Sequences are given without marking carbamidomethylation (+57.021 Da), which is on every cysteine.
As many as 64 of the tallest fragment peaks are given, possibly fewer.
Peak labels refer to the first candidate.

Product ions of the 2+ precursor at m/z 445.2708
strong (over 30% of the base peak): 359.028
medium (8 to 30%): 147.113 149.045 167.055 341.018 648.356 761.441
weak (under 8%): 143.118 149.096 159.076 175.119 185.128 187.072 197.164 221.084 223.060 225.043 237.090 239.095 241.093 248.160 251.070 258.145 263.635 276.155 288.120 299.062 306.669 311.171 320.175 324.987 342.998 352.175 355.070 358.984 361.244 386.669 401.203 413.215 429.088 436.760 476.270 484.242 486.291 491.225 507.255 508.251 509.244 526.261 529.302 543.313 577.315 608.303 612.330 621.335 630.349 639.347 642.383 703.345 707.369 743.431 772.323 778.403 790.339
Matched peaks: 147.113 (y1+ +K), 248.160 (y2+ +T), 361.244 (y3+ +L), 476.270 (y4+ +D), 577.315 (y5+ +T), 648.356 (y6+ +A), 761.441 (y7+ +L), 529.302 (b5+), 642.383 (b6+ +L), 743.431 (b7+ +T), 630.349 (y6-H2O+), 436.760 (prec-NH3++)
Candidate: KLATDLTK
ID confidence: confident
Error: -1.1 ppm
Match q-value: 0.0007
Protein: Albumin (Alb, P07724)
Protein positions: 257-264
Precursor neutral mass: 888.527 Da

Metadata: The specimen is from Mus musculus. Conditions of this sample: genotype: wild type; material: platelet releasate; treatment: thrombin 0.5 U/ml; time: 5 min; sex: male. Proteolysis was carried out with trypsin. Precursors were fragmented using HCD; instrument: Q Exactive HF.